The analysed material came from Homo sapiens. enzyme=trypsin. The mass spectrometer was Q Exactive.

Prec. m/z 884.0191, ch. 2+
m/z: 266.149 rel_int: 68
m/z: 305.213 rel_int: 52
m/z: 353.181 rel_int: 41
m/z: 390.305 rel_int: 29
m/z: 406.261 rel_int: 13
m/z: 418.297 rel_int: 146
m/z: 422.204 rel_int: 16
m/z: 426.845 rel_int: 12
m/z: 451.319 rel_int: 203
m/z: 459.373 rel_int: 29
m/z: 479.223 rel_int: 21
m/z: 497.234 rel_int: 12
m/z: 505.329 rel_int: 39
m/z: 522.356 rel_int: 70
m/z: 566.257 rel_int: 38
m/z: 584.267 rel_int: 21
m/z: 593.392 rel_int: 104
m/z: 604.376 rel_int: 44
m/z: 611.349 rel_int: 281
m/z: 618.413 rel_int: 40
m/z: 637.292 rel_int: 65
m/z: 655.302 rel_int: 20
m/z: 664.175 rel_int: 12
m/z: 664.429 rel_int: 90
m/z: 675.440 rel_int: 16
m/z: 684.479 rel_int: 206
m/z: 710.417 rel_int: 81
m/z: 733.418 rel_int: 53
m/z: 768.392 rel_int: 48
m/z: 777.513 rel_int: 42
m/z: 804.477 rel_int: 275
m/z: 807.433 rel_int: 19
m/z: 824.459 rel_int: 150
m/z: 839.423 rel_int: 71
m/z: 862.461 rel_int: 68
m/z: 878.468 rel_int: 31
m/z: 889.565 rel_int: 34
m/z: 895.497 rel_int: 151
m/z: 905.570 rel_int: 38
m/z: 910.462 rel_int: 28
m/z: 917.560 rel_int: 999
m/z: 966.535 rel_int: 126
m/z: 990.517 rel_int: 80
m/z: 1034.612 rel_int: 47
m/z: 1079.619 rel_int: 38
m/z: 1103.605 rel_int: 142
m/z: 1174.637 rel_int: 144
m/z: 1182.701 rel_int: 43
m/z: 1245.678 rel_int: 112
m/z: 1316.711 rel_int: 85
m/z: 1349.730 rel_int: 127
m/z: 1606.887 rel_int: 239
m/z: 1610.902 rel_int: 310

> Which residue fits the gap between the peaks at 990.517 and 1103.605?
They sit 113.088 apart, and that matches leucine or isoleucine (L/I) (residue mass 113.084).

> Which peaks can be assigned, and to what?
y1 +K[TMTpro]: 451.32
y2 +A: 522.36
y3 +A: 593.39
y4 +A: 664.43
y5 +L: 777.51
y6 +Q: 905.57
y7 +E: 1034.61
y9 +WE: 1349.73
b1 +[TMTpro]-L: 418.30
b2 +W: 604.38
b3 +E: 733.42
b4 +E: 862.46
b5 +Q: 990.52
b6 +L: 1103.61
b7 +A: 1174.64
b8 +A: 1245.68
b9 +A: 1316.71
y2-NH3: 505.33
a1: 390.31
whole tag: 305.21

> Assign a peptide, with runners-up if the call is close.
[TMTpro]-LWEEQLAAAK[TMTpro]
Certainty: near certain
Alternatives: nothing close

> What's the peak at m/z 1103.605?
The m/z 1103.605 peak is b6, meaning the first 6 residues (LWEEQL), charge 1+.